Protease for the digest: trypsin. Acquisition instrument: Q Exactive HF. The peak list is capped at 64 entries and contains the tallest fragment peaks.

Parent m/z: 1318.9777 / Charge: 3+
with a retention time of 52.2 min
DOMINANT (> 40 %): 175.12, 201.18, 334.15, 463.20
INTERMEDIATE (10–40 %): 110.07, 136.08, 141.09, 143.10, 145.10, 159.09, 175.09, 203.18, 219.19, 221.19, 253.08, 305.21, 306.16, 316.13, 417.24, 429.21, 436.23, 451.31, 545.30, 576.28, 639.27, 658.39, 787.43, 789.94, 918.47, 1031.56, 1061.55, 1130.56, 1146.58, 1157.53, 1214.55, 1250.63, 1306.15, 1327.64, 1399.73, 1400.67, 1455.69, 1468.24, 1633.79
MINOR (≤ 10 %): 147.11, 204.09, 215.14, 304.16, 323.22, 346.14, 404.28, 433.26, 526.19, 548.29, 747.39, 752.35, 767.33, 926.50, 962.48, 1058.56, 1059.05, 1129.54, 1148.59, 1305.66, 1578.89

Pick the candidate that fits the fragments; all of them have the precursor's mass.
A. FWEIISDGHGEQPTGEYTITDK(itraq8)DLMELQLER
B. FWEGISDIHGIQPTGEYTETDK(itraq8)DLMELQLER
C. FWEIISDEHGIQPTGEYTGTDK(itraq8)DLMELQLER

C, FWEIISDEHGIQPTGEYTGTDK(itraq8)DLMELQLER.

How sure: almost certain, 99%
Explained peaks: {"immonium H": 110.07, "immonium Y": 136.08, "immonium W": 159.09, "y1": 175.12, "y2": 304.16, "a2": 306.16, "internal-WE": 316.13, "b2": 334.15, "y3": 417.24, "internal-WEI": 429.21, "internal-HGIQ": 436.23, "b3": 463.20, "y4": 545.30, "a4": 548.29, "b4": 576.28, "y5": 658.39, "y6": 787.43, "y10++": 789.94, "y7": 918.47, "y13++": 926.50, "y8": 1031.56, "y15++": 1058.56, "y9": 1146.58, "b9": 1157.53, "b10": 1214.55, "y19++": 1250.63, "y20-H2O++": 1305.66, "y20-NH3++": 1306.15, "b11": 1327.64, "y22++": 1399.73, "b12": 1455.69, "y23++": 1468.24, "y10": 1578.89, "y26++": 1633.79}